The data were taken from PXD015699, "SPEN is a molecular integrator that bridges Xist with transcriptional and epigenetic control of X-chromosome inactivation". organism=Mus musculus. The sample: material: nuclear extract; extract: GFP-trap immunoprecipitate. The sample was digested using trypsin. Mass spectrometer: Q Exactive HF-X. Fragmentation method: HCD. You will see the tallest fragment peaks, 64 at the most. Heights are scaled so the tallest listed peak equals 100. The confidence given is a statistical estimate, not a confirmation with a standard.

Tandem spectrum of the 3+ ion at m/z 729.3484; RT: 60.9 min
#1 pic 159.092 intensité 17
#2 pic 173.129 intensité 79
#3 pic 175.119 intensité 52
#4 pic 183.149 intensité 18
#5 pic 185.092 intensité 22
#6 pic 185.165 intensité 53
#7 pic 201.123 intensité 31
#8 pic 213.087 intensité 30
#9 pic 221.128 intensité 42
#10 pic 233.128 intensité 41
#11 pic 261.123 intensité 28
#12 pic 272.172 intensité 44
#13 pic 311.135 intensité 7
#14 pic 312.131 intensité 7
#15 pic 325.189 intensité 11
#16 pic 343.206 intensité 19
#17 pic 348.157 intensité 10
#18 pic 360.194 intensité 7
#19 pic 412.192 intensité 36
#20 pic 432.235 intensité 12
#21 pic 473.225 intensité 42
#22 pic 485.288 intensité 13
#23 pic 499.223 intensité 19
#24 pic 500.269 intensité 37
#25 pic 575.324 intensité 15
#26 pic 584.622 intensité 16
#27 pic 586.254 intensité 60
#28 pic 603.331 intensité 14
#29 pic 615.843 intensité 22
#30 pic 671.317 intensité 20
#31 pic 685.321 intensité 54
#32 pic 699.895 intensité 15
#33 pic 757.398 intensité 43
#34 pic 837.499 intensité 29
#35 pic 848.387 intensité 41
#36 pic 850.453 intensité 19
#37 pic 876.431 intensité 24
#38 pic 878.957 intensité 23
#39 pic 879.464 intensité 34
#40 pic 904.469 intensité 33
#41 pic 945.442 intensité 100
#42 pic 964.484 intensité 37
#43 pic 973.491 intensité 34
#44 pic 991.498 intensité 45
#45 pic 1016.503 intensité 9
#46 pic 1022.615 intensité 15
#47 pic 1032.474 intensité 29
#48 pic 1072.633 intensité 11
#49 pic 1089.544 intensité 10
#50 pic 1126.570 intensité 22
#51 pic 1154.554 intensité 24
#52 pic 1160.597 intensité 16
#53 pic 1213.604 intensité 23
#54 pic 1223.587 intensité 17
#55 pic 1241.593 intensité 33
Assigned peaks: y3 +HQQ 412.19 | y4 +S 499.22 | y5 +S 586.25 | y6 +V 685.32 | y7 +Y 848.39 | y8 +P 945.44 | y8²⁺ 473.23 | y9 +S 1032.47 | b3 +FQR 432.24 | b6 +LPD 757.40 | b7 +F 904.47 | b8 +S 991.50 | b9 +Y 1154.55 | b10 +S 1241.59 | b8-H2O 973.49 | b10-H2O 1223.59 | a9 1126.57 | a10 1213.60 | int. SSH 312.13 | int. YSP 348.16 | int. PYVSSH 671.32
Candidates:
- FQRLPDFSYSPYVSSHQQ	0.99
Chemical formula: C100H140N26O30
Calculated monoisotopic mass: 2185.0229 Da
Mass error: +0.2 ppm
Intensity explained: 45%
Cleavages seen: 11 of 17
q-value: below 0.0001
Protein: S100P-binding protein (S100pbp, Q9D5K4)